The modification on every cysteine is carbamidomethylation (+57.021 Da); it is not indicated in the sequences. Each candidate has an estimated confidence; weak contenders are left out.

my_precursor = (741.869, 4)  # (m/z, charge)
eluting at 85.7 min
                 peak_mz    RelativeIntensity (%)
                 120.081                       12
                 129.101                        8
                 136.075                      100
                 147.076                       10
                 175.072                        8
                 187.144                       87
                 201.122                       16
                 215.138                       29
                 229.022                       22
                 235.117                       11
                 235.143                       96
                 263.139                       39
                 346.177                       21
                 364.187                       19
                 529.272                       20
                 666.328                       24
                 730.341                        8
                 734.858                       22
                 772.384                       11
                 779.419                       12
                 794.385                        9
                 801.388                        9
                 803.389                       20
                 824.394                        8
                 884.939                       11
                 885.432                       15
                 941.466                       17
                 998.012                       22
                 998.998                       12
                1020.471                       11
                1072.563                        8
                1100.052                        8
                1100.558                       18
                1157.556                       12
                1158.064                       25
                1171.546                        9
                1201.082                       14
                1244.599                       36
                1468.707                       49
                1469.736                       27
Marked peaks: 529.272 = y5, 666.328 = y6 +H, 779.419 = y7 +I, 1171.546 = y10 +NDY, 1468.707 = y13 +PSI, 734.858 = y13^2, 803.389 = y14^2 +H, 941.466 = y16^2 +LY, 998.012 = y17^2 +L, 1100.052 = y19^2 +GF, 1157.556 = y20^2 +N[Deamidated], 1201.082 = y21^2 +S, 1244.599 = y22^2 +S, 263.139 = b2 +YV, 364.187 = b3 +T, 129.101 = y1-H2O, 794.385 = y14-H2O^2, 346.177 = b3-H2O, 235.143 = a2, 147.076 = int SS-CO, 175.072 = int SS, 187.144 = int TL-CO, 201.122 = int VT, 215.138 = int TL, 235.117 = int HP, 120.081 = immonium F, 136.075 = immonium Y, 1100.558 = y19^2 isotope, 1158.064 = y20^2 isotope
Top candidate: YVTLSSN[Deamidated]GFLLYHPSINDYIHSTHGK [strong]
Calculated monoisotopic mass: 2963.4454 Da
Share of listed intensity explained: 84%
Bonds covered: 14 of 25
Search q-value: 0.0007
Protein: Arf-GAP with GTPase, ANK repeat and PH domain-containing protein 2 (AGAP2, Q99490)
Residues: 699-724
Taxon: Homo sapiens
Precursor neutral mass: 2963.447 Da

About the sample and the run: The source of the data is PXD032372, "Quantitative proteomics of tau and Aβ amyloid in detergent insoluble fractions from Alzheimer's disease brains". Derived from Homo sapiens. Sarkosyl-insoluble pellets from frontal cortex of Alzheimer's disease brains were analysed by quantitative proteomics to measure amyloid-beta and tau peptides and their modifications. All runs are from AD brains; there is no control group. Sample conditions: material: frontal cortex; clinical group: Alzheimer's disease. For digestion, trypsin was used. MS2 spectra: HCD, acquired on Orbitrap Eclipse.